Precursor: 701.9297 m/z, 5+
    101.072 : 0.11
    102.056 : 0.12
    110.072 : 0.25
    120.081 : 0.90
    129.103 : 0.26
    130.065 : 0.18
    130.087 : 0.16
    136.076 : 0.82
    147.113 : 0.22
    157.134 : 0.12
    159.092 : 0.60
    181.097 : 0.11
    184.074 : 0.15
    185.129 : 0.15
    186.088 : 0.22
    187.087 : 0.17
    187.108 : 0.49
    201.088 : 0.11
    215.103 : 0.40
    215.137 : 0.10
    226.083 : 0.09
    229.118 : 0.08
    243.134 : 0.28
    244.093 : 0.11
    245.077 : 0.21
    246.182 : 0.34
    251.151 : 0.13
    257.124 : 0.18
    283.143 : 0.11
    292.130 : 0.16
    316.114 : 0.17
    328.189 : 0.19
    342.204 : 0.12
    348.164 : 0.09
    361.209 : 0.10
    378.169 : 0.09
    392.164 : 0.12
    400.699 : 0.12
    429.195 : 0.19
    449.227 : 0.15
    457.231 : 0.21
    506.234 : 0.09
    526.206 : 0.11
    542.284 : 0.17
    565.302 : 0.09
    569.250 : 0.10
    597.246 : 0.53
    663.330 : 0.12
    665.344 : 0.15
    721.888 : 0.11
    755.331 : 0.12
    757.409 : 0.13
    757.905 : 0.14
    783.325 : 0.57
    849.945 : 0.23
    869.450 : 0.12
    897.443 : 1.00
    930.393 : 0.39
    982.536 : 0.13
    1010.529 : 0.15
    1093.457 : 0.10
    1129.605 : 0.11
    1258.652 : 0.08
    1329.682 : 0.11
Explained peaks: 147.11 y1 +K; 246.18 y2 +V; 361.21 y3 +D; 869.45 y7; 982.54 y8 +L; 1129.61 y9 +F; 565.30 y9^2; 1258.65 y10 +E; 1329.68 y11 +A; 665.34 y11^2; 721.89 y12^2 +L; 757.41 y13^2 +A; 849.95 y15^2 +GQ; 251.15 b2 +HL; 526.21 b4 +DC[Carbamidomethyl]; 597.25 b5 +A; 783.33 b6 +W; 392.16 b6^2; 930.39 b7 +F; 1093.46 b8 +Y; 129.10 y1-H2O; 130.09 y1-NH3; 348.16 b3-H2O; 569.25 a5; 755.33 a6; 157.13 int AL-CO; 185.13 int AL; 186.09 int GQ; 187.11 int DV-CO; 201.09 int AE; 215.10 int DV; 226.08 int NE-H2O; 229.12 int LD; 243.13 int LE; 244.09 int NE; 245.08 int ED; 257.12 int GQA; 292.13 int YQ; 101.07 immonium Q; 102.06 immonium E; 110.07 immonium H; 120.08 immonium F; 136.08 immonium Y; 159.09 immonium W; 757.91 y13^2+i
Possible peptides:
  HLDC[Carbamidomethyl]AWFYQNEDEVGQALAEFLENHKDVK - firm
Modifications: carbamidomethylation on C4
Chemical formula: C156H225N41O50S
Error: +2.2 ppm
Intensity explained: 74%
Bonds covered: 17 of 28
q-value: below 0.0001
Source protein: Gld1 (gcy-1, Q7S3U4)
Residues: 50-78
Organism: Neurospora crassa
Measured neutral mass: 3504.612 Da

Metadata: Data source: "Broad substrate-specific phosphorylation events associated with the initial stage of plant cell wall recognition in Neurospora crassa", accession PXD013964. Organism(s): Neurospora crassa. The sample: strain: FGSC 2489; genotype: wild type; medium: Vogel's salts, pre-grown on 2% sucrose; treatment: D-galacturonic acid + L-rhamnose; dose: 1 mM each; time: 2 minute. Proteolysis was carried out with trypsin. Measured on Q Exactive.